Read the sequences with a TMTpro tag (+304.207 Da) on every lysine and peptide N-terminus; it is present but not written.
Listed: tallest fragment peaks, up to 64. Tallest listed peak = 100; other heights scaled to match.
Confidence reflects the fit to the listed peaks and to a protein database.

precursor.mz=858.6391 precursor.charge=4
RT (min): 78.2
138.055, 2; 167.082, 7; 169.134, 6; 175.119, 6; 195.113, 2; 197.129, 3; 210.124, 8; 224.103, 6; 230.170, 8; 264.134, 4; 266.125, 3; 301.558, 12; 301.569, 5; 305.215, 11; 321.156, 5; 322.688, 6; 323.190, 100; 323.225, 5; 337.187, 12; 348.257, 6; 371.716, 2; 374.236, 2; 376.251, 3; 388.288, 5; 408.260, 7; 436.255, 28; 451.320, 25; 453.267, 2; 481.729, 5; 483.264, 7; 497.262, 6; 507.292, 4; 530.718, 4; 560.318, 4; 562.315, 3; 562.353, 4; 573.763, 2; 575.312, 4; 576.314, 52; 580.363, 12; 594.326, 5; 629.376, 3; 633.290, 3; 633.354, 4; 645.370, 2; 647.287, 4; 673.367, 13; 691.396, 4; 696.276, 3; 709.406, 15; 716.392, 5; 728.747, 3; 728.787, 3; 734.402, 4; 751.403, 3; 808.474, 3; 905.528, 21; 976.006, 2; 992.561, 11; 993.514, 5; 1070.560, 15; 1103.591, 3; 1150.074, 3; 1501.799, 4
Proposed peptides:
1. MAS[+79.9663]PPPS[+79.9663]GPPSAAHT[+79.9663]PFHQSPVEEK	low
2. MAS[+79.9663]PPPS[+79.9663]GPPS[+79.9663]AAHTPFHQSPVEEK	very low
3. MAS[+79.9663]PPPSGPPS[+79.9663]AAHT[+79.9663]PFHQSPVEEK	very low
Too few site-determining ions to place the modification firmly.
Protein match: Microtubule-associated protein 1A (Map1a, Q9QYR6) | Taxon: Mus musculus
Ion assignments, assuming the first: 305.22: cleaved tag, 408.26: a1, 436.26: b1, 451.32: y1, 453.27: y5²⁺, 507.29: b2, 562.35: y2-H2O, 576.31: b3-H3PO4, 580.36: y2, 673.37: b4-H3PO4, 691.40: y3-H2O, 709.41: y3, 751.40: y10²⁺, 808.47: y4, 905.53: y5, 976.01: y15-H3PO4²⁺, 992.56: y6, 1103.59: y7-NH3, 1501.80: y10

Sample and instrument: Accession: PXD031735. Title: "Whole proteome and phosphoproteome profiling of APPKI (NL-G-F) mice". Sample: Mus musculus. The sample: material: brain. Peptides were produced with trypsin as the protease. Instrument: Q Exactive HF; fragmentation: HCD.